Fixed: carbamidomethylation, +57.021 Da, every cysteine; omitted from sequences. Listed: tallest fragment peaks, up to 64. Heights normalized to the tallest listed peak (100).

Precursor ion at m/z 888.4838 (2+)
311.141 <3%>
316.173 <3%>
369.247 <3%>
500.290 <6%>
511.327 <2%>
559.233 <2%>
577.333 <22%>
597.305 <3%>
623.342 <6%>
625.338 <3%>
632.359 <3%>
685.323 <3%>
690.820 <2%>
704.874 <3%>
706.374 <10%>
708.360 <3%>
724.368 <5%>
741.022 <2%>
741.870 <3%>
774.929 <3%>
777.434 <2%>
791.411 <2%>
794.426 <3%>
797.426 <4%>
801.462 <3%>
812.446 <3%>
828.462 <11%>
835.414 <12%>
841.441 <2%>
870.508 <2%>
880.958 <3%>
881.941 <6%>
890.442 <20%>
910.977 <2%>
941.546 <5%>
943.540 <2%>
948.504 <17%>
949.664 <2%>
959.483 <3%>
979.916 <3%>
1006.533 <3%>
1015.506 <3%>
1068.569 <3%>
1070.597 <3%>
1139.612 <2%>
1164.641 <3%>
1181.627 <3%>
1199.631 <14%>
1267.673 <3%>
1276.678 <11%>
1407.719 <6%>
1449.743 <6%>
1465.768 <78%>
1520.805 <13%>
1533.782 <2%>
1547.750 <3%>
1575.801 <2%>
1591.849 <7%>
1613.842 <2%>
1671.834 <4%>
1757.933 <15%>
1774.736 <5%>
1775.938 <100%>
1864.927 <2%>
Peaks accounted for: 577.33: y5, 948.50: y8, 1199.63: b10, 1520.81: y12, 835.41: y7, 1276.68: y10, 828.46: b7, 706.37: y6, 1591.85: y13, 500.29: b5, 1407.72: y11, 941.55: b8, 597.31: b6-NH3, 1070.60: b9, 369.25: b4, 1181.63: b10-H2O
Ranked matches:
* ALALMNK(hib)LEEPYLGK [very likely, 90%]
PTMs: hydroxyisobutyrylation on K7; Calculated mass: 1774.9539 Da; Precursor error: -0.5 ppm; Cleavages seen: 8 of 14; Protein match: Complement C3 (C3, P01027); Position in protein: 1195-1209; Organism: Mus musculus; Observed mass: 1774.953 Da; Specificity: one end was not made by the enzyme; Order taken from the database: A1-L2, N6-K7, P11-K15

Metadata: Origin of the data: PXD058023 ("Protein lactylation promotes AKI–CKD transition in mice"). Organism: Mus musculus. Enzyme used for proteolysis: trypsin. Spectra were acquired on timsTOF Pro. Fragment peaks have been charge-reduced to 1+ wherever their charge could be determined.